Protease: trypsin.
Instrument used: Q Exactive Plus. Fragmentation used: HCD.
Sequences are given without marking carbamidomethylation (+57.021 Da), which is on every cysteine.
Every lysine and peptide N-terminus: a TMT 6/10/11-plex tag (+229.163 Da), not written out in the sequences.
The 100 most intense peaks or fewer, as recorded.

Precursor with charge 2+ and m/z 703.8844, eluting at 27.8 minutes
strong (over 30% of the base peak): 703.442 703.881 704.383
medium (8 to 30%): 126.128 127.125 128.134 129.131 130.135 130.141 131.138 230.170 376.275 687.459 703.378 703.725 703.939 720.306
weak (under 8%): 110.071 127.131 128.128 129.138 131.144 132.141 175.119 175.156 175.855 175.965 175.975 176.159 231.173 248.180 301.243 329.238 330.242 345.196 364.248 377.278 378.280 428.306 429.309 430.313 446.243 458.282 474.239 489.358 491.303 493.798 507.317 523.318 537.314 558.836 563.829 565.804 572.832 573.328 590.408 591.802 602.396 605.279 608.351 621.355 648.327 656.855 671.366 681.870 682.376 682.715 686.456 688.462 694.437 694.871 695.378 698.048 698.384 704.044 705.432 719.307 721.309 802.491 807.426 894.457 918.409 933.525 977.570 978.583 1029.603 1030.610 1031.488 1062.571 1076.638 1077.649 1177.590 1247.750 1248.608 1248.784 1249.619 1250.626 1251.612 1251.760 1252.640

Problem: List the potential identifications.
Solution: DEMDPTLK, probability 0.99

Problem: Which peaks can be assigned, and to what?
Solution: 126.128 is tag reporter, 127.125 is tag reporter, 127.131 is tag reporter, 128.128 is tag reporter, 128.134 is tag reporter, 129.131 is tag reporter, 129.138 is tag reporter, 130.135 is tag reporter, 130.141 is tag reporter, 131.138 is tag reporter, 131.144 is tag reporter, 132.141 is tag reporter 13C, 230.170 is tag ion, 231.173 is tag ion 13C, 345.196 is b1, 376.275 is y1, 377.278 is y1 13C, 378.280 is y1 13C2, 446.243 is a2, 474.239 is b2, 489.358 is y2, 590.408 is y3, 605.279 is b3, 687.459 is y4, 688.462 is y4 13C, 694.871 is parent-H2O^2, 695.378 is parent-H2O^2 13C, 703.881 is parent^2, 704.383 is parent^2 13C, 720.306 is b4, 721.309 is b4 13C, 802.491 is y5, 918.409 is b6, 933.525 is y6, 1031.488 is b7, 1062.571 is y7

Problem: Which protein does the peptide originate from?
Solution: succinate dehydrogenase (DQK91_21635, A0A6P1ZE78), residues 45 to 52.

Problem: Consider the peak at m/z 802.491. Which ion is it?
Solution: The peak at m/z 802.491 is y5: the last 5 residues (DPTLK), charge 1+.

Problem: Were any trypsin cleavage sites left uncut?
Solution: There are none.

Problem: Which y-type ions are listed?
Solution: y1, y2, y3, y4, y5, y6 and y7.